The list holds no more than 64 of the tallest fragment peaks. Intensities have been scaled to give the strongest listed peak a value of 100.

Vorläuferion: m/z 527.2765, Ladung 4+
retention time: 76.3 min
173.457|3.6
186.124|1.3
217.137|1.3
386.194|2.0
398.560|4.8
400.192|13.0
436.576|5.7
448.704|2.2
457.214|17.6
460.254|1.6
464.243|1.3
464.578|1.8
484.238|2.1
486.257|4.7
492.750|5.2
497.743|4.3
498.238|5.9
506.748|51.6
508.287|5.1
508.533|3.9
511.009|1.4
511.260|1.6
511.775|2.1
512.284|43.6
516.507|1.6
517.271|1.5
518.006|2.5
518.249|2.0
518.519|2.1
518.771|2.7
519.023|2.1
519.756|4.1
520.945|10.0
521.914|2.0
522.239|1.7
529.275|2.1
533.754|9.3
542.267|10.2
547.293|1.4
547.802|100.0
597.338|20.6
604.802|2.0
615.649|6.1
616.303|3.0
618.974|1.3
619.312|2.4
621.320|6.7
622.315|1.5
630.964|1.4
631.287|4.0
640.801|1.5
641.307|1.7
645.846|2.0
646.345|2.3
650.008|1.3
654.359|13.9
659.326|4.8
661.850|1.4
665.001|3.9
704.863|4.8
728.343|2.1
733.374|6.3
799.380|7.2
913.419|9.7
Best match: IMRPDDANVAGNVHGGT[+27.9949]ILK
Certainty: 35%
Observed mass: 2105.077 Da
Fragment annotation:
* 217.137 = a2
* 398.560 = y12+++
* 400.192 = b7++
* 436.576 = y13+++
* 448.704 = b8-NH3++
* 457.214 = b8++
* 460.254 = y14+++
* 497.743 = b9-H2O++
* 498.238 = b9-NH3++
* 506.748 = b9++
* 512.284 = y10++
* 533.754 = b10-NH3++
* 542.267 = b10++
* 547.802 = y11++
* 597.338 = y12++
* 616.303 = b18+++
* 621.320 = y18+++
* 645.846 = y13-NH3++
* 646.345 = y13-NH3++ isotope
* 654.359 = y13++
* 665.001 = y19+++
* 728.343 = b6
* 799.380 = b7
* 913.419 = b8

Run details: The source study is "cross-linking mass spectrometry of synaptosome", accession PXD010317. The sample analysed here came from Mus musculus. Sample conditions: run type: fraction series; strain: C57BL/6; material: cerebellum; extract: synaptosome fraction; treatment: DSSO cross-linking; fraction: SCX fraction 18. Protein digestion was performed with trypsin. The spectra come from LTQ Orbitrap Elite, and fragmentation was by CID.